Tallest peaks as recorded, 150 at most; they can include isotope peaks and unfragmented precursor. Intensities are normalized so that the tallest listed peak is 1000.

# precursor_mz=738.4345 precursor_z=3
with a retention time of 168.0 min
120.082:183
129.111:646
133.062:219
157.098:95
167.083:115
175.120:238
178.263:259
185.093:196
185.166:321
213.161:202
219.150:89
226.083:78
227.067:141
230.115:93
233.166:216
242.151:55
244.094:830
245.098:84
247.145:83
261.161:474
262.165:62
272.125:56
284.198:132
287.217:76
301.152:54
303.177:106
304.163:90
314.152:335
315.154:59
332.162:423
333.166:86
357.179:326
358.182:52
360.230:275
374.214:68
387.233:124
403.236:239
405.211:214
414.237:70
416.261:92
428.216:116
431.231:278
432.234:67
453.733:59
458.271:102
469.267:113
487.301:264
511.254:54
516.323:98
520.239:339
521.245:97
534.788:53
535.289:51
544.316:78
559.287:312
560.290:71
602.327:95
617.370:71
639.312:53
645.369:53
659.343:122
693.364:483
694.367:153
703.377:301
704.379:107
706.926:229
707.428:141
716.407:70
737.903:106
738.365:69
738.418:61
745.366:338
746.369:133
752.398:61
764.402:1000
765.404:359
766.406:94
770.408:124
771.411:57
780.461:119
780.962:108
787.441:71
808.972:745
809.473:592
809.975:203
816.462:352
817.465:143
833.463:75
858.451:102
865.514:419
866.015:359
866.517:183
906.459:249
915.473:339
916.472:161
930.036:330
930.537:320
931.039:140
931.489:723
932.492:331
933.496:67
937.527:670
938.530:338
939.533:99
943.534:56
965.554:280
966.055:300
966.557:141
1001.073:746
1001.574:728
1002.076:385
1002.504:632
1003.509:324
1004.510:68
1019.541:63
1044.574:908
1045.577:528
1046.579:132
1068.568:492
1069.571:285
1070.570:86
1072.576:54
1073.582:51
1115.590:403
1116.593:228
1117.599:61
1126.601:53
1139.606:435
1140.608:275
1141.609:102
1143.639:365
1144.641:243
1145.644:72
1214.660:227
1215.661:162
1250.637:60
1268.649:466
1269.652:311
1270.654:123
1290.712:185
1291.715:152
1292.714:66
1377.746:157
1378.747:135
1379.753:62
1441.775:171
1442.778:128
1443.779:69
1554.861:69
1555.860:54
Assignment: LVAAEIGFPLVVRPSYVLGGR, fairly high
Mods: none
Precursor mass error: +3.8 ppm
Share of listed intensity explained: 23%
Species: Rhizobium etli
Observed mass: 2212.282 Da
Assignments:
- y19++, 1001.07
- y15++, 808.97
- y19++ M+1, 1001.57
- y15++ M+1, 809.47
- y16++, 865.51
- y19++ M+2, 1002.08
- y16++ M+1, 866.02
- y17++, 930.04
- a2, 185.17
- y17++ M+1, 930.54
- y18++ M+1, 966.06
- y18++, 965.55
- y1, 175.12
- y13++, 706.93
- y15++ M+2, 809.98
- b2, 213.16
- y16++ M+2, 866.52
- imm. F, 120.08
- y18++ M+2, 966.56
- y13++ M+1, 707.43
- y17++ M+2, 931.04
- b3, 284.20
- y14++, 780.46
- y14++ M+1, 780.96

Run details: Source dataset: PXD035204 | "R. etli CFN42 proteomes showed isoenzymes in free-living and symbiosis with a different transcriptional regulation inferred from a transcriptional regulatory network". Taxonomy: Rhizobium etli CFN 42. Sample conditions: strain: CFN42; material: bacteroids from root nodules; setting: symbiosis with Phaseolus vulgaris; time: 18 days post-inoculation. Cleaved with trypsin. Spectra from LTQ, fragmentation method HCD.